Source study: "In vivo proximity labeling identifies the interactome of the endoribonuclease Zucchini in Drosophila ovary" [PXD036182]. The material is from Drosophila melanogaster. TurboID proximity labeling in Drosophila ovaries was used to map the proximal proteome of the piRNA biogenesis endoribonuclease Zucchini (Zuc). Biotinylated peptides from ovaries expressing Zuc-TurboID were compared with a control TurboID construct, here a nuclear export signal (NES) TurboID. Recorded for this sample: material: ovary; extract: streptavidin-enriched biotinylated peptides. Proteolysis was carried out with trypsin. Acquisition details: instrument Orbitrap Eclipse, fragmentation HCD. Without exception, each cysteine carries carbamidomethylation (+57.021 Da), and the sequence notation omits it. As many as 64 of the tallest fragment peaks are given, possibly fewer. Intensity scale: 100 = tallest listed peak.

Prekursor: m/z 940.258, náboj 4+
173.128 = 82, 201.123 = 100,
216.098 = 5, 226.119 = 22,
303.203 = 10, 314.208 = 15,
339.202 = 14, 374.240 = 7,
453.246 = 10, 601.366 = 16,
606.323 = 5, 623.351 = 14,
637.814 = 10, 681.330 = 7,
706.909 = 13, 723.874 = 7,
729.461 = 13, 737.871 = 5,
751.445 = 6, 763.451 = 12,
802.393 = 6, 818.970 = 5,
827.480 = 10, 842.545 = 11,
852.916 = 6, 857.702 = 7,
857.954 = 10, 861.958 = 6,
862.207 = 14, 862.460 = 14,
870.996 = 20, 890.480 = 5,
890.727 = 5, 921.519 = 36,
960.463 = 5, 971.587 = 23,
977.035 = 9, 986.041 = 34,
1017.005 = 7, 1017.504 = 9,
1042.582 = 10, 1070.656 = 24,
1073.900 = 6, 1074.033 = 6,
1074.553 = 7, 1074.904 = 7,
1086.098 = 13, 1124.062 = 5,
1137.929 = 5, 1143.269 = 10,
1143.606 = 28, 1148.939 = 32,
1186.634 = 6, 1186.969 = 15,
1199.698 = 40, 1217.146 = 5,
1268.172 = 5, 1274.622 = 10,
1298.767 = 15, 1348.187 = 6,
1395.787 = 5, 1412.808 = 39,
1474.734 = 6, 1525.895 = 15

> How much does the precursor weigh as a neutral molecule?
The m/z less the proton mass (1.00728), all multiplied by 4, is 3757.003 Da.

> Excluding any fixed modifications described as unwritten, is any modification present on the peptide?
No modifications to list.

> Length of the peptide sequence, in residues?
Its length is 34 residues.

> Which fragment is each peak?
  303.203 y3
  374.240 y4
  601.366 y6
  729.461 y7
  842.545 y8
  971.587 y9
  1070.656 y10
  1199.698 y11
  1298.767 y12
  1412.808 y13
  706.909 y13²⁺
  1525.895 y14
  763.451 y14²⁺
  827.480 y15²⁺
  870.996 y16²⁺
  921.519 y17²⁺
  986.041 y18²⁺
  1042.582 y19²⁺
  1086.098 y20²⁺
  1143.606 y21²⁺
  1217.146 y22²⁺
  1073.900 y29³⁺
  1148.939 y31³⁺
  861.958 y31⁴⁺
  1186.634 y32³⁺
  201.123 b2
  314.208 b3
  1395.787 y13-NH3
  818.970 y15-NH3²⁺
  977.035 y18-H2O²⁺
  173.128 a2
  216.098 int SQ
  226.119 int PQ
  339.202 int LPQ
  453.246 int PQLN
  623.351 int PQLNGL
  862.207 y31⁴⁺ M+1
  862.460 y31⁴⁺ M+2
  1186.969 y32³⁺ M+1

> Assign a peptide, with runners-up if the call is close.
#1 TVLPQLNGLKCTFDSLETSQINVEVELKNLAGVK (high)